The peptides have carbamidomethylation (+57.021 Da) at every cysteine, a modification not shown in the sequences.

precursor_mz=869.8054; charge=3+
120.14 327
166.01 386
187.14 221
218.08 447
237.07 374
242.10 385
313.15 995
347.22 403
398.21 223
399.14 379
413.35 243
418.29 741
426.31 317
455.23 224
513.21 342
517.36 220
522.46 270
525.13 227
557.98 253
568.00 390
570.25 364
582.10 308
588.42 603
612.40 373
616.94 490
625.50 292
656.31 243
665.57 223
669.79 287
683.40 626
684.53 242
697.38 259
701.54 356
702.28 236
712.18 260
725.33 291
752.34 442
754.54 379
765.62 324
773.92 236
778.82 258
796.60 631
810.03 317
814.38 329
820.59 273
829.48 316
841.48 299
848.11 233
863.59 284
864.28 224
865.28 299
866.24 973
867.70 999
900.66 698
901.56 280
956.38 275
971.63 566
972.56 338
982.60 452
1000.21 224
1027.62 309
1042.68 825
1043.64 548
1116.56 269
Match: AGLAIDAALANPTAESVAAAQIAVAEAK - confident
Molecular formula: C113H191N31O39
Calculated mass: 2606.3915 Da
Intensity explained: 51%
Measured neutral mass: 2606.394 Da
Order taken from the database: A1-L3, D6-A7, T13-V17, A27-K28
Interpreted peaks:
867.70,b10
313.15,b4
1042.68,y11
418.29,y4
900.66,y9
796.60,b9
683.40,b8
588.42,y6
971.63,y10
1043.64,y11 M+1
616.94,b14-H2O^2
218.08,y2
347.22,y3
242.10,b3
612.40,b7
701.54,y7
972.56,y10 M+1
814.38,y17^2
765.62,y16^2
426.31,b5
810.03,b18-H2O^2
829.48,y8
901.56,y9 M+1
684.53,b8 M+1
517.36,y5

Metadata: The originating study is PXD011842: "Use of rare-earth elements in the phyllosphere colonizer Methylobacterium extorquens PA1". Derived from Methylorubrum extorquens PA1. The enzyme used for digestion was trypsin. Instrument = Orbitrap Fusion; fragmentation = HCD. Fragment tolerance: 0.5 m/z.